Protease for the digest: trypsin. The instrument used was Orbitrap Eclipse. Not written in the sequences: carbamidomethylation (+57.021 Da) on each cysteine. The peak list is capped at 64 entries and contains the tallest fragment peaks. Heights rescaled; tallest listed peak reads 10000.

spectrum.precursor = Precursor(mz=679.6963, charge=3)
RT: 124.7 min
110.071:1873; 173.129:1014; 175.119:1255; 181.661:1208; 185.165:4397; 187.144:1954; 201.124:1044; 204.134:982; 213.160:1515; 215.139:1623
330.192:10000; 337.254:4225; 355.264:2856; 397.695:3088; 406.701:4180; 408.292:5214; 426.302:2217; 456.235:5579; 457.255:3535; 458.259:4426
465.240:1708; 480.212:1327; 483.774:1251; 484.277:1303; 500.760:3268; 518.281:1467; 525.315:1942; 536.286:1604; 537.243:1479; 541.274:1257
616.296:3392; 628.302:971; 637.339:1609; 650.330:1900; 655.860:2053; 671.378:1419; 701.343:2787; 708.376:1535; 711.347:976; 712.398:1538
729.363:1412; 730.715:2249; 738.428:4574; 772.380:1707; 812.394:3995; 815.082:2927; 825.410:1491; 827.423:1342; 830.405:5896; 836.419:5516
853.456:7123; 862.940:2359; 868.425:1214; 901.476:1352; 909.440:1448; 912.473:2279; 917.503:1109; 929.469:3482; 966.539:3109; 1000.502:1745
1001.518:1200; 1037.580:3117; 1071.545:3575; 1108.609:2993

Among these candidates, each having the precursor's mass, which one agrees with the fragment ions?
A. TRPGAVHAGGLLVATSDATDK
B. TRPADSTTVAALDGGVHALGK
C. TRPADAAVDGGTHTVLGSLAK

Choice B, TRPADSTTVAALDGGVHALGK. Matched ions (b and y): 0 for A, 19 for B and 1 for C.

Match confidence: 99%
Identified fragments:
110.071	H immonium
173.129	TV-CO internal
201.124	TV internal
204.134	y2
406.701	b8-H2O 2+
456.235	b9-H2O 2+
465.240	b9 2+
483.774	y10 2+
484.277	y10 2+ 13C
500.760	b10 2+
525.315	y5
541.274	b5
628.302	b6
650.330	b13 2+
711.347	b7-H2O
729.363	b7
738.428	y8
812.394	b8-H2O
825.410	b17 2+
830.405	b8
836.419	y9-NH3
853.456	y9
901.476	a9
929.469	b9
966.539	y10
1000.502	b10
1037.580	y11
1071.545	b11
1108.609	y12